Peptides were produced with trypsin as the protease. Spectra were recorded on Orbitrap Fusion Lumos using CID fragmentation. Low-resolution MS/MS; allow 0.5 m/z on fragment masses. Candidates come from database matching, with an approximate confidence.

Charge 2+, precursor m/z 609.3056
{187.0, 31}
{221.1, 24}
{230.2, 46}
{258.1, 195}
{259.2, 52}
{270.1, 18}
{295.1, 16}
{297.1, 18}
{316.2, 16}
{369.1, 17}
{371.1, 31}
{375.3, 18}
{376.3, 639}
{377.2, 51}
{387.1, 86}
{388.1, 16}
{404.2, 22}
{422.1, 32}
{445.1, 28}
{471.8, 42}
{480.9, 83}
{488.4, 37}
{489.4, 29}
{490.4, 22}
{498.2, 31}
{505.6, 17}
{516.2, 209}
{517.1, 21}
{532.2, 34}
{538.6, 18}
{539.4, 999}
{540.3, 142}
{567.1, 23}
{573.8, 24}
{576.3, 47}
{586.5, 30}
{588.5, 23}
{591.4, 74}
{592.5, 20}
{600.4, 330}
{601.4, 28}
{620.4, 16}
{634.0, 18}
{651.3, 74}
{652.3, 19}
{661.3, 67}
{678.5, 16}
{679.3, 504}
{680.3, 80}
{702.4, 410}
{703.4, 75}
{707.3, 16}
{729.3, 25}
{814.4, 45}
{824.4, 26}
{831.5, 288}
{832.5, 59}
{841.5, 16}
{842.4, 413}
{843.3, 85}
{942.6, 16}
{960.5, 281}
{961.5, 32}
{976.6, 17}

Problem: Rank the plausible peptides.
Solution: AWEEYYK[TMT6plex] [almost certain, 99%]

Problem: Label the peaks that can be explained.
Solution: 376.3 -> y1, 539.4 -> y2, 702.4 -> y3, 831.5 -> y4, 960.5 -> y5, 480.9 -> y5(2+), 573.8 -> y6(2+), 258.1 -> b2, 387.1 -> b3, 516.2 -> b4, 679.3 -> b5, 842.4 -> b6, 498.2 -> b4-H2O, 661.3 -> b5-H2O, 824.4 -> b6-H2O, 230.2 -> a2, 651.3 -> a5, 600.4 -> parent-H2O(2+), 377.2 -> y1 M+1, 388.1 -> b3 M+1, 517.1 -> b4 M+1, 540.3 -> y2 M+1, 680.3 -> b5 M+1, 703.4 -> y3 M+1, 832.5 -> y4 M+1, 843.3 -> b6 M+1, 961.5 -> y5 M+1